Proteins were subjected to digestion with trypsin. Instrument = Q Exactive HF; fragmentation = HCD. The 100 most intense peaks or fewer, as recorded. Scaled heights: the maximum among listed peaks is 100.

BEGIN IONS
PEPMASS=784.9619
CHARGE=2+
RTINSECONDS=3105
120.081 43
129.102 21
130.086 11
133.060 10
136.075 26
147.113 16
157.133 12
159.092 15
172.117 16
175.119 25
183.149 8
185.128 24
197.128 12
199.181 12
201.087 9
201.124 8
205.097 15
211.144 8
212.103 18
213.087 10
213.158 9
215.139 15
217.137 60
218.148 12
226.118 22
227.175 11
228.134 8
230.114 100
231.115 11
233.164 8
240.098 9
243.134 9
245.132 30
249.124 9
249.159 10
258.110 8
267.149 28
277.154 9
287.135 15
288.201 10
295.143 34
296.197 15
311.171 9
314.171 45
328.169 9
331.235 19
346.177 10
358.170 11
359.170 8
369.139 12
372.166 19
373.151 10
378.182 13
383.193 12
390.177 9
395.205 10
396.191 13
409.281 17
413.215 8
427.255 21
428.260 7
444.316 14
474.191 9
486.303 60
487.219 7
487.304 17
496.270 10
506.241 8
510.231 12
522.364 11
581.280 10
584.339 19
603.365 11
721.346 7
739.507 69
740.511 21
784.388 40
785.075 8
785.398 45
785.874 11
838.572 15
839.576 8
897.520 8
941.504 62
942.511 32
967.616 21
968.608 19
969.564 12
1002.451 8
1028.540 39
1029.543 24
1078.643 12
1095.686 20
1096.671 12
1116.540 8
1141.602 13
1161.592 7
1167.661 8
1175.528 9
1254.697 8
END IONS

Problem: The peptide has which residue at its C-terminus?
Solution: K, that is, lysine.

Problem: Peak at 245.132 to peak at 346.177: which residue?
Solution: The gap is 101.045, which matches threonine (T), residue mass 101.048.

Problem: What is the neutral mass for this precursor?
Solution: The expression (m/z − 1.00728) × 2 evaluates to 1567.909 Da.

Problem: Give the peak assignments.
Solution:
129.102  y1-H2O
130.086  y1-NH3
147.113  y1
201.124  y2-NH3
217.137  a2
218.148  y2
245.132  b2
296.197  internal VPV
328.169  b3-H2O
331.235  y3
346.177  b3
358.170  internal TQQ
409.281  internal PVVI
444.316  y4
522.364  internal PVVIL
603.365  y11-H2O 2+
739.507  y7
740.511  y7 M+1
838.572  y8
839.576  y8 M+1
967.616  y9
1078.643  y10-NH3
1095.686  y10

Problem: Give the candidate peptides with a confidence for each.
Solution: MLTQQEVPVVILAK (prob. 99%)

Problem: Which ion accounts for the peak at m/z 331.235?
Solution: m/z 331.235 represents y3, namely the last 3 residues (LAK), charge 1+.

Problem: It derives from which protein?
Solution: Leucine--tRNA ligase, mitochondrial (LARS2, Q15031), residues 350 to 363.

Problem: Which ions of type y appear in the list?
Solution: y1, y2, y3, y4, y7, y8, y9 and y10.

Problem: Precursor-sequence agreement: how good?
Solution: The m/z should be 784.9577 in theory, so the error is +5.4 ppm.